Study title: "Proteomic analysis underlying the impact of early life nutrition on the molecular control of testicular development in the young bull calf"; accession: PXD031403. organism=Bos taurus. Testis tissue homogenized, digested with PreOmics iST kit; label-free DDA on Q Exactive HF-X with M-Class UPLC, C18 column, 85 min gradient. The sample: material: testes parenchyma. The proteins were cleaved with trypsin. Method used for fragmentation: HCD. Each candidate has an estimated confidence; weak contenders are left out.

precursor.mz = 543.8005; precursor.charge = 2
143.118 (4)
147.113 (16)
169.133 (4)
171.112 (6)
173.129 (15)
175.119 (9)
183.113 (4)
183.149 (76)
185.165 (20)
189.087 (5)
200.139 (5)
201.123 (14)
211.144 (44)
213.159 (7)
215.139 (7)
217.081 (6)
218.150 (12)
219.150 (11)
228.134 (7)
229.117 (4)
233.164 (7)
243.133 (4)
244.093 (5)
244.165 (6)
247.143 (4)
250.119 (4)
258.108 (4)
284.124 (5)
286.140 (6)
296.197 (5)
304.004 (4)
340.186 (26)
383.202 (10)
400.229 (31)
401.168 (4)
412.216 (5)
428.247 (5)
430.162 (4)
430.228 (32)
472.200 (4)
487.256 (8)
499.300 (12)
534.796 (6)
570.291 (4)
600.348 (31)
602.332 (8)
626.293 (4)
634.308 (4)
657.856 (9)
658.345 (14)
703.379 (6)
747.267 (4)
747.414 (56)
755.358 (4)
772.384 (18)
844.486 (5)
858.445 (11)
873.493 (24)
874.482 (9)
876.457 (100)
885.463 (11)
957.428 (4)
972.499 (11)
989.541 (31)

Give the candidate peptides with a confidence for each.
PLEFTVPQR
P(correct): 0.99
Runners-up: none in contention

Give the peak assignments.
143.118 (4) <n/a>
147.113 (16) <n/a>
169.133 (4) <n/a>
171.112 (6) <n/a>
173.129 (15) <int. TV-CO>
175.119 (9) <y1+>
183.113 (4) <int. TV-H2O>
183.149 (76) <a2+>
185.165 (20) <n/a>
189.087 (5) <n/a>
200.139 (5) <n/a>
201.123 (14) <int. TV>
211.144 (44) <b2+>
213.159 (7) <n/a>
215.139 (7) <int. LE-CO>
217.081 (6) <n/a>
218.150 (12) <n/a>
219.150 (11) <n/a>
228.134 (7) <n/a>
229.117 (4) <n/a>
233.164 (7) <n/a>
243.133 (4) <int. LE>
244.093 (5) <n/a>
244.165 (6) <n/a>
247.143 (4) <n/a>
250.119 (4) <n/a>
258.108 (4) <n/a>
284.124 (5) <n/a>
286.140 (6) <n/a>
296.197 (5) <n/a>
304.004 (4) <n/a>
340.186 (26) <b3+>
383.202 (10) <y3-NH3+>
400.229 (31) <y3+>
401.168 (4) <n/a>
412.216 (5) <n/a>
428.247 (5) <n/a>
430.162 (4) <n/a>
430.228 (32) <n/a>
472.200 (4) <n/a>
487.256 (8) <b4+>
499.300 (12) <y4+>
534.796 (6) <precursor-H2O++>
570.291 (4) <b5-H2O+>
600.348 (31) <y5+>
602.332 (8) <n/a>
626.293 (4) <n/a>
634.308 (4) <n/a>
657.856 (9) <n/a>
658.345 (14) <n/a>
703.379 (6) <n/a>
747.267 (4) <n/a>
747.414 (56) <y6+>
755.358 (4) <n/a>
772.384 (18) <n/a>
844.486 (5) <n/a>
858.445 (11) <y7-H2O+>
873.493 (24) <n/a>
874.482 (9) <n/a>
876.457 (100) <y7+>
885.463 (11) <n/a>
957.428 (4) <n/a>
972.499 (11) <n/a>
989.541 (31) <y8+>

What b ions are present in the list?
b2, b3 and b4.

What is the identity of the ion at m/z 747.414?
m/z 747.414, ion y6+, the last 6 residues (FTVPQR), charge 1+.